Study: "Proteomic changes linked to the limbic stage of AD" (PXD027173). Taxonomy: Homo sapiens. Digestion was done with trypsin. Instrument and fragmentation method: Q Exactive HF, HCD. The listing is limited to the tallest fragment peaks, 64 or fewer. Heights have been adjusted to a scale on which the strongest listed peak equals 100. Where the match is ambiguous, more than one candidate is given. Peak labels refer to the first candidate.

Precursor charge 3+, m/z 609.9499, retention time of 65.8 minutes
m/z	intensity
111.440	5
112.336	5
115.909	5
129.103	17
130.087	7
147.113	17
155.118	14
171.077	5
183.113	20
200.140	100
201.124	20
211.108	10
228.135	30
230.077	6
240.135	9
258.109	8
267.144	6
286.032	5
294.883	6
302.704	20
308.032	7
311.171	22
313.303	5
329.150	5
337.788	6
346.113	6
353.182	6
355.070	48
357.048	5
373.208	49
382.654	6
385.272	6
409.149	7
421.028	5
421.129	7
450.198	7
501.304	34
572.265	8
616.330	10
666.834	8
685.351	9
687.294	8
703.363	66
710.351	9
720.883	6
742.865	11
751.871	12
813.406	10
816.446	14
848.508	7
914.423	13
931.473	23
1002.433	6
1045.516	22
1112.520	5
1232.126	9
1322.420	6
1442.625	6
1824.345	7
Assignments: y1 +K = 147.113; y3 +PE = 373.208; y4 +K = 501.304; y5 +D = 616.330; y6 +S = 703.363; y7 +I = 816.446; y8 +D = 931.473; y9 +N = 1045.516; y12 2+ +SSL = 666.834; y13 2+ +S = 710.351; b2 +NL = 228.135; b3 +T(ph) = 409.149; y1-H2O = 129.103; y1-NH3 = 130.087; y14-H3PO4 2+ = 751.871; b2-NH3 = 211.108; b3-H3PO4 = 311.171; b6-H3PO4 = 572.265; b7-H3PO4 = 685.351; b9-H3PO4 = 914.423; a2 = 200.140; internal SL-H2O = 183.113; internal SL = 201.124; internal ND = 230.077
Candidate: NLT(ph)SSSLNDISDKPEK, 98%
Elemental formula: C72H123N20O33P | Explained intensity: 65% | Backbone bonds with an ion: 11 of 15 | Species: Homo sapiens | Neutral mass: 1826.828 Da | Order not fixed by the main ion series: N1-L2, S5-L7, P14-E15